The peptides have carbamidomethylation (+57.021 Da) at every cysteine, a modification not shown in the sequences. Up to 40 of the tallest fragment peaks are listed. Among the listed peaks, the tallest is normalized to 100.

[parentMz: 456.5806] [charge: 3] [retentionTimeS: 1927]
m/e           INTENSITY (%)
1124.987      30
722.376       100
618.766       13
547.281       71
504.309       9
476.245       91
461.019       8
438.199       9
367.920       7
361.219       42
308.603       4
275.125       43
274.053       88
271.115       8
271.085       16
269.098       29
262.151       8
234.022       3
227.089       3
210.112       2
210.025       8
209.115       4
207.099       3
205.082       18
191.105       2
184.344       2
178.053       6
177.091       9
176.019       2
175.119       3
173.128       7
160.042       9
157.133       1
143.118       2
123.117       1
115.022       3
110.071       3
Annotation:
175.12	y1 +R
262.15	y2 +S
361.22	y3 +V
476.25	y4 +D
547.28	y5 +A
722.38	b7
157.13	a2
110.07	Imm-H
Candidate: ALLHSAEVADVSR
Conf.: confident
Molecular formula: C58H98N18O20
Monoisotopic mass: 1366.7205 Da
Bonds covered: 6 of 12
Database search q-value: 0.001
From protein: Dihydrolipoyl dehydrogenase (lpdB, A0AAI8ZII5)
Location: 53-65
Measured neutral mass: 1366.720 Da
Residues whose order the peaks leave open: A1-E7

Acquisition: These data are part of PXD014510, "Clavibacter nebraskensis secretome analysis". Derived from Clavibacter nebraskensis NCPPB 2581. Sample conditions: material: bacterial secretome; strain: DOAB232 (weakly aggressive); medium: tomato xylem sap (non-host). The proteins had been digested by trypsin. Spectra were acquired on Q Exactive.